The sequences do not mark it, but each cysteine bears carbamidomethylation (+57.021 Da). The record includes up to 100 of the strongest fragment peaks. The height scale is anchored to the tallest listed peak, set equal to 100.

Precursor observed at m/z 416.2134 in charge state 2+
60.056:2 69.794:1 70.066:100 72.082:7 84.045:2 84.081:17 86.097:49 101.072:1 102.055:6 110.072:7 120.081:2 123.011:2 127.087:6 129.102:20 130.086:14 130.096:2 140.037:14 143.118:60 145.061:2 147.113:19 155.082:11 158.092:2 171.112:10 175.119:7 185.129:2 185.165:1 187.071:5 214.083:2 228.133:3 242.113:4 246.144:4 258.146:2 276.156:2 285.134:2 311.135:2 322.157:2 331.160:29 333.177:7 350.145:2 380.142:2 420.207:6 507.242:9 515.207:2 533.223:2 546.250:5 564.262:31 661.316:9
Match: GLPGSSGEK, confident
Modified residues: none
Formula: C34H58N10O14
Theoretical neutral mass: 830.4134 Da
Precursor error: -1.4 ppm
Matched intensity: 86%
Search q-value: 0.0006
Protein's organism: Homo sapiens
Neutral mass: 830.412 Da
Order taken from the database: G1-L2
Assigned peaks: y1+ = 147.11, y2+ = 276.16, y3+ = 333.18, y4+ = 420.21, y5+ = 507.24, y6+ = 564.26, y7+ = 661.32, y7++ = 331.16, b2+ = 171.11, y1-H2O+ = 129.10, y1-NH3+ = 130.09, y2-H2O+ = 258.15, y6-H2O+ = 546.25, y7-H2O++ = 322.16, a2+ = 143.12, PG-CO internal = 127.09, GS internal = 145.06, PG internal = 155.08, GE internal = 187.07, PGS internal = 242.11, PGSSGE internal = 515.21, immonium P = 70.07, immonium E-H2O = 84.05, immonium K-NH3 = 84.08, immonium L/I = 86.10, immonium E = 102.06

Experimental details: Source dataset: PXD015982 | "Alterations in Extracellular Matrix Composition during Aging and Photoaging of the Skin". Organism of origin: Homo sapiens. Sample conditions: material: skin, hip. The proteins underwent trypsin digestion. Measurements were performed with LTQ Orbitrap Velos as the instrument.